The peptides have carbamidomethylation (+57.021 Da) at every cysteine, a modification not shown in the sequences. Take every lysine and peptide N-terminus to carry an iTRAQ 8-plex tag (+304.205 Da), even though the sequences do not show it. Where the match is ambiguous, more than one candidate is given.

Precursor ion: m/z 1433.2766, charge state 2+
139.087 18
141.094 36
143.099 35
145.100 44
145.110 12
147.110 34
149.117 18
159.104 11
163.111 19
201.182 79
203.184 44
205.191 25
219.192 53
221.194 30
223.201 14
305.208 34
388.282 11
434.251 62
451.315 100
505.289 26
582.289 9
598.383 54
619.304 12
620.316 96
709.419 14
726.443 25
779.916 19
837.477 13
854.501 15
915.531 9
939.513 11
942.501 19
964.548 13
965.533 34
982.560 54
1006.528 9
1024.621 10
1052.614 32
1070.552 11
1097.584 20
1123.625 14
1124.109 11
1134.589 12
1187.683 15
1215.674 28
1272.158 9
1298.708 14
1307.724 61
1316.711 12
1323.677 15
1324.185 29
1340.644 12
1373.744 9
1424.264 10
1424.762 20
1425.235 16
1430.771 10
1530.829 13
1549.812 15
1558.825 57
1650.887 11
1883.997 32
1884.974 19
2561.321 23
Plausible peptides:
  EADKYTGGQPLDQQQFK	near certain
Precursor mass error: -1.7 ppm | Explained intensity: 60% | From protein: Angiotensin-converting enzyme (C7M84_002895, A0A3R7PPB7) | Organism: Penaeus vannamei | Neutral mass: 2864.539 Da | Order not fixed by the main ion series: P10-L11
Ions assigned:
139.087 18 ?
141.094 36 ?
143.099 35 ?
145.100 44 ?
145.110 12 ?
147.110 34 ?
149.117 18 ?
159.104 11 ?
163.111 19 ?
201.182 79 ?
203.184 44 ?
205.191 25 ?
219.192 53 ?
221.194 30 ?
223.201 14 ?
305.208 34 cleaved tag
388.282 11 ?
434.251 62 b1
451.315 100 y1
505.289 26 b2
582.289 9 internal PLDQQ
598.383 54 y2
619.304 12 ?
620.316 96 b3
709.419 14 y3-NH3
726.443 25 y3
779.916 19 b9++
837.477 13 y4-NH3
854.501 15 y4
915.531 9 ?
939.513 11 ?
942.501 19 b12++
964.548 13 ?
965.533 34 y5-NH3
982.560 54 y5
1006.528 9 b13++
1024.621 10 a4
1052.614 32 b4
1070.552 11 b14++
1097.584 20 y6
1123.625 14 y14++
1124.109 11 ?
1134.589 12 b15++
1187.683 15 a5
1215.674 28 b5
1272.158 9 ?
1298.708 14 b6-H2O
1307.724 61 y8
1316.711 12 b6
1323.677 15 ?
1324.185 29 ?
1340.644 12 ?
1373.744 9 b7
1424.264 10 prec-H2O++
1424.762 20 prec-NH3++
1425.235 16 ?
1430.771 10 b8
1530.829 13 a9
1549.812 15 y11
1558.825 57 b9
1650.887 11 y12
1883.997 32 b12
1884.974 19 ?
2561.321 23 ?

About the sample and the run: The sample material stems from Penaeus vannamei. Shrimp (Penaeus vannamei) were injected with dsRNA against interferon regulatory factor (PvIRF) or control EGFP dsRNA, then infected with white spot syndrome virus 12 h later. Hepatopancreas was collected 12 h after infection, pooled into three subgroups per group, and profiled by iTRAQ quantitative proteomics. Conditions of this sample: material: hepatopancreas; treatment: white spot syndrome virus infection; time: 12 h post infection. Proteolysis was carried out with trypsin. Mass spectrometer: Q Exactive HF.